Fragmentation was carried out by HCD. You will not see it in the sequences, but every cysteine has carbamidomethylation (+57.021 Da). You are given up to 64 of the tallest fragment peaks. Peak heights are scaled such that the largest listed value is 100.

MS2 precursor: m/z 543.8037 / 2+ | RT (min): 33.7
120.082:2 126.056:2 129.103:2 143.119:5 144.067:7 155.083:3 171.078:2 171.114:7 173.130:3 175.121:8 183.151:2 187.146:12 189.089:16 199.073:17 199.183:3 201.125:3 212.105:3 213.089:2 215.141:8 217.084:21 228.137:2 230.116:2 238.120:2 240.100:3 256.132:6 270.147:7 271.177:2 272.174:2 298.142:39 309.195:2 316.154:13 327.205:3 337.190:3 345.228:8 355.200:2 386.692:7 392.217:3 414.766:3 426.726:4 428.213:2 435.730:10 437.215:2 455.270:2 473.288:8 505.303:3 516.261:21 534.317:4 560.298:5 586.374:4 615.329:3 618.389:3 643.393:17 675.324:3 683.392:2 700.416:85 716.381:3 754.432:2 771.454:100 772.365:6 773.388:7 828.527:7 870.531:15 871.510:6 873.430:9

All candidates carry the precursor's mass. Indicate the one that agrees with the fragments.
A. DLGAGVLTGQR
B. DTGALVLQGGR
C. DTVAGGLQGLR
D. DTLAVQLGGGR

Answer C: DTVAGGLQGLR.

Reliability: 99%
Marked peaks:
ion	m/z
y1	175.121
y3	345.228
y4	473.288
y5	586.374
y6	643.393
y7	700.416
y8	771.454
y9	870.531
b2	217.084
b3	316.154
y2-NH3	271.177
y7-NH3	683.392
y8-NH3	754.432
b2-H2O	199.073
b3-H2O	298.142
a2	189.089
int(VA-CO)	143.119
int(VA)	171.114
int(TV-CO)	173.130
int(TV)	201.125
int(VAG)	228.137